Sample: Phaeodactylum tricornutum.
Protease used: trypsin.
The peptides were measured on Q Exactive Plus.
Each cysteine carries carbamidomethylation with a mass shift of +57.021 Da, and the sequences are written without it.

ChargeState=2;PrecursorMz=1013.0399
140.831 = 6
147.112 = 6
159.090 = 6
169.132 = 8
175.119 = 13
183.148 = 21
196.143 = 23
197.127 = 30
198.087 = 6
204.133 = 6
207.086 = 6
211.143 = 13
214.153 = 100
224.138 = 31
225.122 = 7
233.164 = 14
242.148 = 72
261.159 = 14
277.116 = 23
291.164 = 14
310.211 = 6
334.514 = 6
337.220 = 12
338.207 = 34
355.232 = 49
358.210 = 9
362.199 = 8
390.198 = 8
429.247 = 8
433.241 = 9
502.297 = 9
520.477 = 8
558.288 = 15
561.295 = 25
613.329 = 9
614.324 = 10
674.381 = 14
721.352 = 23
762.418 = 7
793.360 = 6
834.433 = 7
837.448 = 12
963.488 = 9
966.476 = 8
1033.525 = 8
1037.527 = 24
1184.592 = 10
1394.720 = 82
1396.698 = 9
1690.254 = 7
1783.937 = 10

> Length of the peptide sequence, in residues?
Its length is 18 residues.

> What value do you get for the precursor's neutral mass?
2024.065 Da, where the mass equals 2 times (m/z − 1.00728).

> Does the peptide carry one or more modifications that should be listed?
No.

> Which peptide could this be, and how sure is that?
QILFEPLFAEYIQAASGK [0.99]

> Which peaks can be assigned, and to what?
a2 (214.153), y13 (1394.720), b2 (242.148), b3 (355.232), b3-NH3 (338.207), b2-H2O (224.138), y6 (561.295), y10 (1037.527), internal FE (277.116), internal PLFAEY (721.352), internal PL-CO (183.148), internal PLFAE (558.288), y3 (291.164), y7 (674.381), internal LF (261.159), internal LF-CO (233.164), internal PL (211.143), y8 (837.448), b3-H2O (337.220), y11 (1184.592), b5-NH3 (614.324), y16 (1783.937), b4 (502.297), y5 (433.241), internal PLF (358.210), b5-H2O (613.329), y9 (966.476), internal PLFA (429.247), internal LFE (390.198), y4 (362.199), b2-NH3 (225.122), y2 (204.133), y1 (147.112)

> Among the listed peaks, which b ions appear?
b2, b3 and b4.

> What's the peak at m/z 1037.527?
The ion observed at m/z 1037.527 is y10. It represents the last 10 residues (AEYIQAASGK), charge 1+.

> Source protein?
Photosystem I P700 chlorophyll a apoprotein A2 (psaB, A0T0M7), residues 451 to 468.